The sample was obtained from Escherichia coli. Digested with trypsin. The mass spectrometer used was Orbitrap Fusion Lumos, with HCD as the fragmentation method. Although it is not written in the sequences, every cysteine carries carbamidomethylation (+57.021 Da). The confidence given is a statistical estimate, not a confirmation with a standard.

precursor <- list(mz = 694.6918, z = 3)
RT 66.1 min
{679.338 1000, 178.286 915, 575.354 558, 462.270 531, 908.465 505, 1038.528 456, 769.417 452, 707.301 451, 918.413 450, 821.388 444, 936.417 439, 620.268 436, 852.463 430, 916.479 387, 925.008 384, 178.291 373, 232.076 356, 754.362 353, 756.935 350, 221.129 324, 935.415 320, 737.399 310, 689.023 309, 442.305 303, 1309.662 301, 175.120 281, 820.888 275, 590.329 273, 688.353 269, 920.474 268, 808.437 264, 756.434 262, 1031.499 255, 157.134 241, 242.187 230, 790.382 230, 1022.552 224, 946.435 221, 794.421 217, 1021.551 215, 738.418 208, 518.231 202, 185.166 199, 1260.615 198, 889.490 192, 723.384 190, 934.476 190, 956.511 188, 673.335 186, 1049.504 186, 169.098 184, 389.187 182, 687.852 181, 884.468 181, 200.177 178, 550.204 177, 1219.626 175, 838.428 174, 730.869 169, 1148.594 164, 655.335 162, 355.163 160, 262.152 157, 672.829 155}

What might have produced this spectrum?
#1 KVLTPDDFQGENYISLSR | 0.99

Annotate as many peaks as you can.
175.120 [y(1)] | 262.152 [y(2)] | 462.270 [y(4)] | 575.354 [y(5)] | 738.418 [y(6)] | 852.463 [y(7)] | 1038.528 [y(9)] | 820.888 [y(14)++] | 442.305 [b(4)] | 769.417 [b(7)] | 916.479 [b(8)] | 672.829 [b(12)++] | 754.362 [b(13)++] | 200.177 [a(2)] | 689.023 [prec-NH3+++] | 673.335 [b(12)++ isotope] | 821.388 [y(14)++ isotope]
Probable co-eluting peptide: ACAQLVKPGGDVFFSTLNR (3+, m/z 694.03): 232.076 [b(2)] | 590.329 [y(5)] | 737.399 [y(6)] | 884.468 [y(7)] | 1309.662 [y(12)]